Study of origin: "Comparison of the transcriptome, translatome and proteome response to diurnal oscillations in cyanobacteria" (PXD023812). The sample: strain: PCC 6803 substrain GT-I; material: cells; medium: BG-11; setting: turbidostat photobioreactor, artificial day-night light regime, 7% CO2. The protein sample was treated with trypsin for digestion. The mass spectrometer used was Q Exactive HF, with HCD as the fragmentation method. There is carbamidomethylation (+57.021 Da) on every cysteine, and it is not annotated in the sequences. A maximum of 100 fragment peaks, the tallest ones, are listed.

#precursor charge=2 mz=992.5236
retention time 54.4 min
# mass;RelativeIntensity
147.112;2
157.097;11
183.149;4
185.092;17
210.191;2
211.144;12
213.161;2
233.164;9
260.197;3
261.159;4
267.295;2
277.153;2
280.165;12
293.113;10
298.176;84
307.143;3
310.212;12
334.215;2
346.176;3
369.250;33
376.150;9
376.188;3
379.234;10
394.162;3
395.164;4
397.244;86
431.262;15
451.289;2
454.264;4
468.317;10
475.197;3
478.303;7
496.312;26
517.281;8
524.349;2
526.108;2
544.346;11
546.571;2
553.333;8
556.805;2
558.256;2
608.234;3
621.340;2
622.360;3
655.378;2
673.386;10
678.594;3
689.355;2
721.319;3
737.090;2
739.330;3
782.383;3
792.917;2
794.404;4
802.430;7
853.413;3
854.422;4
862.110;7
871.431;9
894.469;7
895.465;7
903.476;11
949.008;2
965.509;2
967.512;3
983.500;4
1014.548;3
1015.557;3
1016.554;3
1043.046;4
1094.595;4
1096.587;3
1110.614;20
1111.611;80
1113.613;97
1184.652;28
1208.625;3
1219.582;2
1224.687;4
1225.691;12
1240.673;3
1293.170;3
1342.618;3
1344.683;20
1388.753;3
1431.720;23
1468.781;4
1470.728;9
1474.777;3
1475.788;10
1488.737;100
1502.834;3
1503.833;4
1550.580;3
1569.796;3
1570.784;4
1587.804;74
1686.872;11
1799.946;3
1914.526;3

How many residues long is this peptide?
The peptide has 19 residues.

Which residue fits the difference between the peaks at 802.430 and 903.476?
Here the gap is 101.046, a match for threonine (T) with its residue mass of 101.048.

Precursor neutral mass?
A neutral mass of 1983.033 Da follows from (m/z − 1.00728) × 2.

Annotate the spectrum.
- y1 +K, 147.112
- y2 +L, 260.197
- y4 +GN, 431.262
- y5 +L, 544.346
- y6 +E, 673.386
- y7 +E, 802.430
- y8 +T, 903.476
- y9 +L, 1016.554
- y10 +P, 1113.613
- y11 +A, 1184.652
- y12 +C, 1344.683
- y13 +S, 1431.720
- y14 +G, 1488.737
- y15 +V, 1587.804
- y15++, 794.404
- y16 +V, 1686.872
- y17 +L, 1799.946
- y18++ +P, 949.008
- b2 +SP, 185.092
- b3 +L, 298.176
- b4 +V, 397.244
- b5 +V, 496.312
- b6 +G, 553.333
- b9 +SCA, 871.431
- y6-H2O, 655.378
- y10-NH3, 1096.587
- y14-H2O, 1470.728
- y15-H2O, 1569.796
- y15-NH3, 1570.784
- b3-H2O, 280.165
- b4-H2O, 379.234
- b5-H2O, 478.303
- b7-H2O, 622.360
- b8-H2O, 782.383
- a2, 157.097
- a4, 369.250
- a5, 468.317
- int PL-CO, 183.149
- int PL, 211.144
- int LV, 213.161
- int PLV, 310.212

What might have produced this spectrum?
SPLVVGSCAPLTEELGNLK (near certain)

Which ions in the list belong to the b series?
b2, b3, b4, b5, b6 and b9.

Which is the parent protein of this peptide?
Sll0744 protein (sll0744, Q55989), residues 14 to 32.

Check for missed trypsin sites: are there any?
No site was missed.